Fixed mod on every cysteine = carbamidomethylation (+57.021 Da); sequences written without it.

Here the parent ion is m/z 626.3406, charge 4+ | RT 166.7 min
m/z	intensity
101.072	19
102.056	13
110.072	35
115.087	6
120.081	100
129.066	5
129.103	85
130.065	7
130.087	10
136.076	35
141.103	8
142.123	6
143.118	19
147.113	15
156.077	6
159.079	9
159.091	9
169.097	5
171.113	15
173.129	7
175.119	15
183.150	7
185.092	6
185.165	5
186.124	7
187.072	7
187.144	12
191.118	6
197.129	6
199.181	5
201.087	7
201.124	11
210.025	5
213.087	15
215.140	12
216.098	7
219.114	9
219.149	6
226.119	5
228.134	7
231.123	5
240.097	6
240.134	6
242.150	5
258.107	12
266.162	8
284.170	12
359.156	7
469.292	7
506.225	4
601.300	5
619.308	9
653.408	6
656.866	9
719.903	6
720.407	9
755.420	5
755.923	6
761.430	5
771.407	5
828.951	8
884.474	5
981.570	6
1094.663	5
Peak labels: y1 = 147.113 | y2 = 284.170 | y4 = 469.292 | y6 = 653.408 | y9 = 981.570 | y10 = 1094.663 | y13^2+ = 719.903 | y14^2+ = 755.420 | y15^2+ = 828.951 | b2 = 215.140 | b6 = 619.308 | y1-H2O = 129.103 | y1-NH3 = 130.087 | y2-H2O = 266.162 | y16-NH3^2+ = 884.474 | b2-H2O = 197.129 | b6-H2O = 601.300 | a2 = 187.144 | int(GEA-H2O) = 240.097 | int(ALG) = 242.150 | int(GEA) = 258.107 | int(TGEA) = 359.156 | immonium Q = 101.072 | immonium E = 102.056 | immonium H = 110.072 | immonium F = 120.081 | y13^2+ isotope = 720.407 | y14^2+ isotope = 755.923
What it could be:
* ITGEAFVQFASQELAEKALGKHK (confident)
Chemical formula: C113H180N30O34
Share of listed intensity explained: 59%
Precursor neutral mass: 2501.333 Da
Order not shown by the fragments: I1-T2, G3-F6, V7-Q8, S11-E13, A15-K17, A18-L19, G20-K21

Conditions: This one is from Homo sapiens. Sample details: material: peripheral blood mononuclear cells; treatment: inflammatory stimulation plus dexamethasone; extract: nuclear proteins; method: Q Exactive LC-MS/MS. Protease used: trypsin. The technique used to fragment the peptides was HCD.